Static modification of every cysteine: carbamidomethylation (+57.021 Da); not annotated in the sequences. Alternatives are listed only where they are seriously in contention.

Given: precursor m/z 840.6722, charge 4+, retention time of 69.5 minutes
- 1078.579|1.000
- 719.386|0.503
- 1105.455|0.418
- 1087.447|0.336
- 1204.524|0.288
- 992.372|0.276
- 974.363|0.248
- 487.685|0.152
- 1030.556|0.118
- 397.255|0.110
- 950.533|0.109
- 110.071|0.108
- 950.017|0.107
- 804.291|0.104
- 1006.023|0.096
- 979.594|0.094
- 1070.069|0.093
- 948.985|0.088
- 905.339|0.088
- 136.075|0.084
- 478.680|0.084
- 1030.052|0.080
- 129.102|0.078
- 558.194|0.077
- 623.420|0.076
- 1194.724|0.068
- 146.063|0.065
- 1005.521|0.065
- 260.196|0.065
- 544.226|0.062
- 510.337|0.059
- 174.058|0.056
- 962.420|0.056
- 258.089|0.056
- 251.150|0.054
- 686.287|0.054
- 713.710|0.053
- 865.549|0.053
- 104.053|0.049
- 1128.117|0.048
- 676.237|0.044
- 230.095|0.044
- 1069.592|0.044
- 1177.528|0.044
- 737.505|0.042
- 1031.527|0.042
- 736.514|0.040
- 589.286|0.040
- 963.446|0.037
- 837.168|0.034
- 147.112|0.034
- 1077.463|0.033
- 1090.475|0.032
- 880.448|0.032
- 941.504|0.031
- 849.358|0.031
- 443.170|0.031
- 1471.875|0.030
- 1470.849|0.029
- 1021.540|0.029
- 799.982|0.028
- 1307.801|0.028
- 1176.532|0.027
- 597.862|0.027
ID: [Acetyl]-MDYSHQTSLVPCGQDKYISKNELLLHLK
Probability: 0.99
PTMs: acetylation on the N-terminus
Calculated monoisotopic mass: 3358.6690 Da
Cleavages seen: 20 of 27
Precursor neutral mass: 3358.660 Da
Order not fixed by the main ion series: D2-H5, C12-D15, S19-K20
Assigned peaks:
- 1078.579|1.000 "y18^2"
- 719.386|0.503 "y18^3"
- 1105.455|0.418 "b9"
- 1087.447|0.336 "b9-H2O"
- 1204.524|0.288 "b10"
- 992.372|0.276 "b8"
- 974.363|0.248 "b8-H2O"
- 487.685|0.152 "b8-H2O^2"
- 1030.556|0.118 "y17^2+i"
- 397.255|0.110 "y3"
- 950.533|0.109 "?"
- 110.071|0.108 "immonium H"
- 950.017|0.107 "?"
- 804.291|0.104 "b6"
- 1006.023|0.096 "?"
- 979.594|0.094 "y8"
- 1070.069|0.093 "y18-NH3^2"
- 948.985|0.088 "?"
- 905.339|0.088 "b7"
- 136.075|0.084 "immonium Y"
- 478.680|0.084 "?"
- 1030.052|0.080 "y17^2"
- 129.102|0.078 "y1-H2O"
- 558.194|0.077 "PCGQD internal"
- 623.420|0.076 "y5"
- 1194.724|0.068 "y10"
- 146.063|0.065 "a1"
- 1005.521|0.065 "?"
- 260.196|0.065 "y2"
- 544.226|0.062 "b9-H2O^2"
- 510.337|0.059 "y4"
- 174.058|0.056 "b1"
- 962.420|0.056 "?"
- 258.089|0.056 "PC internal"
- 251.150|0.054 "LH internal"
- 686.287|0.054 "PCGQDK internal"
- 713.710|0.053 "?"
- 865.549|0.053 "y7"
- 104.053|0.049 "immonium M"
- 1128.117|0.048 "y19^2"
- 676.237|0.044 "b5"
- 230.095|0.044 "PC-CO internal"
- 1069.592|0.044 "?"
- 1177.528|0.044 "?"
- 737.505|0.042 "?"
- 1031.527|0.042 "?"
- 736.514|0.040 "y6"
- 589.286|0.040 "?"
- 963.446|0.037 "?"
- 837.168|0.034 "?"
- 147.112|0.034 "y1"
- 1077.463|0.033 "a9"
- 1090.475|0.032 "?"
- 880.448|0.032 "?"
- 941.504|0.031 "?"
- 849.358|0.031 "?"
- 443.170|0.031 "PCGQ internal"
- 1471.875|0.030 "?"
- 1470.849|0.029 "y12"
- 1021.540|0.029 "y17-NH3^2"
- 799.982|0.028 "y13^2"
- 1307.801|0.028 "y11"
- 1176.532|0.027 "a10"
- 597.862|0.027 "y10^2"

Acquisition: Sample origin: Homo sapiens. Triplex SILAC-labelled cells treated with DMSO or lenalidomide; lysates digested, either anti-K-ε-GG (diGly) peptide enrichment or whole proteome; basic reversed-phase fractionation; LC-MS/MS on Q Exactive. Recorded for this sample: extract: whole proteome; method: triplex SILAC (light/medium/heavy), basic reversed-phase fractionation, Q Exactive; silac mix: light lenalidomide 1 uM, medium lenalidomide 10 uM, heavy DMSO; fraction: 17. Digestion enzyme: trypsin. The data were collected using HCD fragmentation.